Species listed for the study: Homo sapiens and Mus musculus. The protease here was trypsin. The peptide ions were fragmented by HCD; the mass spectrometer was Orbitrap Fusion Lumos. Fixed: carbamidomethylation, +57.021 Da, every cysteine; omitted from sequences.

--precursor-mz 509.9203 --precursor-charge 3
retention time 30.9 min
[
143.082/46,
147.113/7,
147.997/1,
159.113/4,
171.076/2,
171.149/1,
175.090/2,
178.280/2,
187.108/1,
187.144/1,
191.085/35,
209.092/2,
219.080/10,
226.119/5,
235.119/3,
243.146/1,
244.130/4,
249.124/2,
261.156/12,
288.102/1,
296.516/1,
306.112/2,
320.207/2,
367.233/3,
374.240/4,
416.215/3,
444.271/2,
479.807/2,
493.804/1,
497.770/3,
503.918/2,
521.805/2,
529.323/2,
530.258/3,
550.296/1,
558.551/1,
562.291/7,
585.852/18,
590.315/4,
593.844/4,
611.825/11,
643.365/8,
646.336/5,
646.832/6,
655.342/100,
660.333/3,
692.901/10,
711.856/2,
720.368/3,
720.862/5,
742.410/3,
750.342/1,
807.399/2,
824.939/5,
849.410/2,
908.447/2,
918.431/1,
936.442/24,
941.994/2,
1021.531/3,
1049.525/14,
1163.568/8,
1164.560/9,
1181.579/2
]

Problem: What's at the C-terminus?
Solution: Lysine, i.e. K.

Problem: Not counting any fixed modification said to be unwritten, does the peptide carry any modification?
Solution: No modifications to list.

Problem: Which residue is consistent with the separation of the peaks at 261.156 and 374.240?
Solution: The interval measures 113.084 and matches leucine or isoleucine (L/I), residue mass 113.084.

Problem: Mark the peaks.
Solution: y1 (147.11), internal SV-CO (159.11), internal SV (187.11), a2 (191.09), b2 (219.08), y2-H2O (243.15), y2-NH3 (244.13), internal TF (249.12), y2 (261.16), b3-H2O (288.10), b3 (306.11), y3 (374.24), y8++ (497.77), precursor-H2O+++ (503.92), y9++ (562.29), y5 (590.32), y10++ (611.83), y11-H2O++ (646.34), y11-NH3++ (646.83), y11++ (655.34), y12-H2O++ (711.86), y12++ (720.86)

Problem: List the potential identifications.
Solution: SMSVERTFSEINK (confidence 0.99)

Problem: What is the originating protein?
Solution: DNA polymerase kappa (POLK, Q9UBT6, Homo sapiens), residues 415 to 427.

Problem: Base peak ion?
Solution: The signal at m/z 655.342 corresponds to y11++, namely the last 11 residues (SVERTFSEINK), charge 2+.

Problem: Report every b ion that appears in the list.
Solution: b2 and b3.